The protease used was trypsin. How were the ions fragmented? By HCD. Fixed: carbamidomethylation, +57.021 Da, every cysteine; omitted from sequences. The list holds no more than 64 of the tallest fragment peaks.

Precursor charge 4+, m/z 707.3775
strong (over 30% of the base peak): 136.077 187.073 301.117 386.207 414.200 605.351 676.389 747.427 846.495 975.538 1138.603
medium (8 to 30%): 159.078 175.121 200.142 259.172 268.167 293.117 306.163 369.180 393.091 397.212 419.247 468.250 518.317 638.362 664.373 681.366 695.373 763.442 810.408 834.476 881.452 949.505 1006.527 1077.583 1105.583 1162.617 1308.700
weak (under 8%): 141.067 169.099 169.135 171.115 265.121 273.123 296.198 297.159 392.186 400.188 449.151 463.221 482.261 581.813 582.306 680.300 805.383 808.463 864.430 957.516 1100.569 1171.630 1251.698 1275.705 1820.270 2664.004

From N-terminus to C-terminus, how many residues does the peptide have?
A total of 28 residues.

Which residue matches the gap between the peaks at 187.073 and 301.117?
The spacing of 114.044 matches asparagine (N), whose residue mass is 114.043.

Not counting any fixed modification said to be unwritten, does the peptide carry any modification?
No modification to report.

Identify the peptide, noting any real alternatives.
GENIPAVEAPVVADGVGLYEVAASVIMR
Match probability: 99%

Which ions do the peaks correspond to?
y1 +R = 175.121 | y2 +M = 306.163 | y3 +I = 419.247 | y4 +V = 518.317 | y5 +S = 605.351 | y6 +A = 676.389 | y7 +A = 747.427 | y8 +V = 846.495 | y9 +E = 975.538 | y10 +Y = 1138.603 | y11 +L = 1251.698 | y12 +G = 1308.700 | b2 +GE = 187.073 | b3 +N = 301.117 | b4 +I = 414.200 | b7 +PAV = 681.366 | b8 +E = 810.408 | b9 +A = 881.452 | a2 = 159.078 | a3 = 273.123 | a4 = 386.207 | int PA = 169.099 | int AV = 171.115 | int YE-CO = 265.121 | int PAV = 268.167 | int YE = 293.117 | int PVV = 296.198 | int YEV = 392.186 | int PAVE = 397.212 | int GLYE = 463.221 | int PAVEA = 468.250 | Y immonium = 136.077

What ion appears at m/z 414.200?
The ion observed at m/z 414.200 is b4. It represents the first 4 residues (GENI), charge 1+.